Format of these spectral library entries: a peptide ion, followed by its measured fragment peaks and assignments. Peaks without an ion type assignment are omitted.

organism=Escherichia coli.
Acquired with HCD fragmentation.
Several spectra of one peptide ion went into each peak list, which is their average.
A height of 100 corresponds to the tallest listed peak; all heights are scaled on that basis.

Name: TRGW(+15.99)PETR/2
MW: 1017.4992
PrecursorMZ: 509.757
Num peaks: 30
74.061 8 a1
84.045 3 immonium E-H2O
112.087 7 immonium R-NH3
157.108 3 y1-H2O
158.092 8 y1-NH3
175.119 37 y1
199.108 6 int. PE-CO
214.130 2 int. RG
227.102 5 int. PE
241.129 20 b2-NH3
258.157 10 b2
259.141 6 y2-NH3
276.166 100 y2
298.150 3 b3-NH3
315.178 3 b3
372.179 2 b6(2+)
450.722 3 y7-NH3(2+)
485.233 4 y4-NH3
500.229 3 b4-NH3
500.752 8 prec-H2O(2+)
501.246 6 prec-NH3(2+)
502.259 18 y4
517.250 11 b4
518.259 4 b4 M+1
704.338 3 y5
715.347 12 a6
725.333 2 b6-H2O
743.346 43 b6
761.356 17 y6
844.390 2 b7
Confidence in the match: near certain